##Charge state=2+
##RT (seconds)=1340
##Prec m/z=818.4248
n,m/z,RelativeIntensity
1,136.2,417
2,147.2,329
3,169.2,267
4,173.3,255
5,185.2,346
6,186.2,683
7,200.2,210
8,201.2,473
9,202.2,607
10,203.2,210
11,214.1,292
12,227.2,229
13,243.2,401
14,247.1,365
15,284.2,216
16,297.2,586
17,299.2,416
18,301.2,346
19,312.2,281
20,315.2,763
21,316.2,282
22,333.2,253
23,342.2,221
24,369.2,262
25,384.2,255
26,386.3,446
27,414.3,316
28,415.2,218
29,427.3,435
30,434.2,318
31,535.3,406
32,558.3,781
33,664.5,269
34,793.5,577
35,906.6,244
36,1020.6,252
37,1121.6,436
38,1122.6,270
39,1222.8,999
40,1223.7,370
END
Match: ISNVTTNIEETTSVK
Reliability: 99%
Next best: none close
Mods: none; Chemical formula: C68H118N18O28; Cleavages seen: 12 of 14; Residues whose order the peaks leave open: I1-S2, S13-V14
Peaks accounted for: 147.2 y1, 333.2 y3, 434.2 y4, 535.3 y5, 664.5 y6, 793.5 y7, 906.6 y8, 1020.6 y9, 1121.6 y10, 1222.8 y11, 201.2 b2, 315.2 b3, 414.3 b4, 297.2 b3-H2O, 173.3 a2, 386.3 a4, 1122.6 y10 isotope, 1223.7 y11 isotope

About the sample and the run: Sample source (organism): Apis mellifera. The sample: material: hemocytes; extract: cell-surface tryptic shaving peptides. Enzyme: trypsin. Acquisition: HCD on Orbitrap Exploris 240. Fragment m/z values are accurate only to about 0.5.